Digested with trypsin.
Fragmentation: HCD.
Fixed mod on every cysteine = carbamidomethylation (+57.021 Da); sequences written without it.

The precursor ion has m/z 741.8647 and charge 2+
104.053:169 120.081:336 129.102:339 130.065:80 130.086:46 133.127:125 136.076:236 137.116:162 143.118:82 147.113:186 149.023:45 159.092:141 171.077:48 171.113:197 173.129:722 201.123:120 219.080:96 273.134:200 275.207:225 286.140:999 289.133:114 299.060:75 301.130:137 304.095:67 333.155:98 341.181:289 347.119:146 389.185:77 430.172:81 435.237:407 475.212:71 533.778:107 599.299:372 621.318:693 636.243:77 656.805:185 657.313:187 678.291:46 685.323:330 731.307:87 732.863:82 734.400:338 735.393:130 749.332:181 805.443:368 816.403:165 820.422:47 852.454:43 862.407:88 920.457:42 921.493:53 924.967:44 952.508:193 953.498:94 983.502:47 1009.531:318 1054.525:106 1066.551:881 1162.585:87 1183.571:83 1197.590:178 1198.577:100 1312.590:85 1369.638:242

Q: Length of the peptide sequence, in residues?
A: A total of 13 residues.

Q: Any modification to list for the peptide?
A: No, there is none to report.

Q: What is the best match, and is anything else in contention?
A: IGDMGGFAIWCKK 0.99

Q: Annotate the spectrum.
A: y1 147.113; y2 275.207; y3 435.237; y4 621.318; y5 734.400; y6 805.443; y7 952.508; y8 1009.531; y9 1066.551; y9++ 533.778; y10 1197.590; y10++ 599.299; y12 1369.638; y12++ 685.323; b2 171.113; b3 286.140; b7 678.291; b8 749.332; b9 862.407; y1-H2O 129.102; y1-NH3 130.086; a2 143.118; precursor-H2O++ 732.863; CK internal 289.133; GDM internal 304.095; GGFA internal 333.155; WC internal 347.119; WCK internal 475.212; immonium M 104.053; immonium F 120.081; immonium W 159.092

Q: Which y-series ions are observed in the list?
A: y1, y2, y3, y4, y5, y6, y7, y8, y9, y10 and y12.